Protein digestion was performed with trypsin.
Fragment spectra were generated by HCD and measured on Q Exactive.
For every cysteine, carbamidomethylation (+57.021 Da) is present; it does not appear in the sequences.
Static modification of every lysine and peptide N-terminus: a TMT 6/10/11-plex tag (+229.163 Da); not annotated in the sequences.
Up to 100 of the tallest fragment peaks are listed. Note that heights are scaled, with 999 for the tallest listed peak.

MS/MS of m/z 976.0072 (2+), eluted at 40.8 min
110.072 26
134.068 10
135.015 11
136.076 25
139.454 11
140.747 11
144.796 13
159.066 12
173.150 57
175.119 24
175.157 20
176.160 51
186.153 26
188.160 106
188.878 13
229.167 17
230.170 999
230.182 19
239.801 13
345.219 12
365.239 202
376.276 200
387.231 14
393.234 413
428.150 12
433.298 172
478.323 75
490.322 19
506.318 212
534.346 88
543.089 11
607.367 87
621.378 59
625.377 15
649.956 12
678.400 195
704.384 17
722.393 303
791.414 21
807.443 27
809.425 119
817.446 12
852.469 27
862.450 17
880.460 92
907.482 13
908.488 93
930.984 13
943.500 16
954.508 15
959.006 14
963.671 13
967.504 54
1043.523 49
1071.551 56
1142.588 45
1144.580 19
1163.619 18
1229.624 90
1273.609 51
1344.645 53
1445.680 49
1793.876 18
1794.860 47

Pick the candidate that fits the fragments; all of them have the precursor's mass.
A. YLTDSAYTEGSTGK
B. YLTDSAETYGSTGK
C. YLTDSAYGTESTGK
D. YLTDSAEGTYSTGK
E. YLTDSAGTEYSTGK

It is A, YLTDSAYTEGSTGK. The b and y ions that match come to 20 for A, 17 for B, 17 for C, 15 for D and 15 for E.

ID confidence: secure, 99%
Ions assigned:
whole tag 230.170
b1 393.234
b4 722.393
b2 506.318
a1 365.239
y1 376.276
y5 678.400
y2 433.298
b5 809.425
y7 908.488
b6 880.460
y10 1229.624
y3 534.346
b3 607.367
a2 478.323
y4 621.378
y8 1071.551
prec-NH3^2+ 967.504
y11 1344.645
b9 1273.609
b7 1043.523
y9 1142.588
a6 852.469
y6 807.443
imm(Y) 136.076
b5-H2O 791.414
b8 1144.580
b6-H2O 862.450
b4-H2O 704.384